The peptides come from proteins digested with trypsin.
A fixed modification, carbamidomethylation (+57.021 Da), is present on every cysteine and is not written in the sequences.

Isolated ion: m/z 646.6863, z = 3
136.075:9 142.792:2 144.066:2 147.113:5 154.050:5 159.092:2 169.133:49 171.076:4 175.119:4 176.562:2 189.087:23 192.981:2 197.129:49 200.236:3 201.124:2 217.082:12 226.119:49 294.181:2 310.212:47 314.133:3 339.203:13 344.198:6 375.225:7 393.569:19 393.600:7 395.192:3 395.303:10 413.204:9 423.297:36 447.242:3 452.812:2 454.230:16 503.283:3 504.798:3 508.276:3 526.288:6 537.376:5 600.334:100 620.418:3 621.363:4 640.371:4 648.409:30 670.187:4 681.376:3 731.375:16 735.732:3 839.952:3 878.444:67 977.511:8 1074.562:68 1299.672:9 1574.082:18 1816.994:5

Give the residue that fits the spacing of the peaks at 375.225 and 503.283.
Gap of 128.058 observed, consistent with residue mass 128.059 for glutamine (Q).

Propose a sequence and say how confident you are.
SEPVILPQPVFMPQLDK (prob. 0.99)

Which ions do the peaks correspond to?
y5 at 600.334, y9 at 1074.562, y7 at 878.444, int. PV-CO at 169.133, int. PV at 197.129, int. PQ at 226.119, int. PVI at 310.212, int. PVIL at 423.297, int. PVILPQ at 648.409, a2 at 189.087, y6 at 731.375, int. PQLD at 454.230, int. LPQ at 339.203, b2 at 217.082, y11 at 1299.672, b4 at 413.204, y8 at 977.511, y3 at 375.225, int. PVF at 344.198, b5 at 526.288, y1 at 147.113, b6-H2O at 621.363, b4-H2O at 395.192, b3 at 314.133, y4 at 503.283, b5-H2O at 508.276

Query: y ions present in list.
y1, y3, y4, y5, y6, y7, y8, y9 and y11.

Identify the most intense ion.
m/z 600.334: y5, the last 5 residues (PQLDK), charge 1+.